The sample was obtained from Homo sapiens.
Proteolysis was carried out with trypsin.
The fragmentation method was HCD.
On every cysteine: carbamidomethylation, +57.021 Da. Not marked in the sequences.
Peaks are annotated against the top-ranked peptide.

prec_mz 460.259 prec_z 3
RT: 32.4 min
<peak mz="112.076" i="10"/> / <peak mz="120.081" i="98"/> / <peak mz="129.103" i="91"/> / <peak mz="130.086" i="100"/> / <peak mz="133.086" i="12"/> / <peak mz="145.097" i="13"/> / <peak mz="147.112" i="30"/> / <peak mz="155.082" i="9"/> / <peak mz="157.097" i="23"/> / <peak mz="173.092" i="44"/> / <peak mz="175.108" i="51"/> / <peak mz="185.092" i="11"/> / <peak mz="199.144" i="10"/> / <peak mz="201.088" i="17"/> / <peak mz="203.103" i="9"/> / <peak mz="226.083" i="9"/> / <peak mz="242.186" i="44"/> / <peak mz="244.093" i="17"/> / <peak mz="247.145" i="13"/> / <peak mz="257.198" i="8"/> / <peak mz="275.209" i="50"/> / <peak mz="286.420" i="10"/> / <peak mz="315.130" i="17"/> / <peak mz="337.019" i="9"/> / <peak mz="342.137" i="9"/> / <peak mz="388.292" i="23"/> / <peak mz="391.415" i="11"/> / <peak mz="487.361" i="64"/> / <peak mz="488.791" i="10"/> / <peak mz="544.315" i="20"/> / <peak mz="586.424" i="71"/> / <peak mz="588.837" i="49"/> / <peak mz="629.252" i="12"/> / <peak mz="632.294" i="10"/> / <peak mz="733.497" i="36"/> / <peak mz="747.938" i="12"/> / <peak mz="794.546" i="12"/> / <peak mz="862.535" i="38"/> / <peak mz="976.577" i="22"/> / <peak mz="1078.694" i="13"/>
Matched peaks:
147.11,y1 +K
275.21,y2 +K
388.29,y3 +L
487.36,y4 +V
586.42,y5 +V
733.50,y6 +F
862.54,y7 +E
976.58,y8 +N
488.79,y8++
588.84,y10++ +AE
203.10,b2 +TT
129.10,y1-H2O
130.09,y1-NH3
257.20,y2-H2O
544.32,y9-H2O++
185.09,b2-H2O
629.25,b6-NH3
175.11,a2
145.10,TA-CO internal
155.08,TA-H2O internal
173.09,TA internal
199.14,VV internal
201.09,AE internal
226.08,EN-H2O internal
242.19,LK internal
244.09,EN internal
247.15,FV internal
315.13,AEN internal
120.08,immonium F
Candidate sequences:
#1 TTAENEFVVLKK, probability 0.99
PTMs: none
Elemental formula: C62H103N15O20
Matched intensity: 88%
Bond coverage: 9 of 11
Neutral mass: 1377.755 Da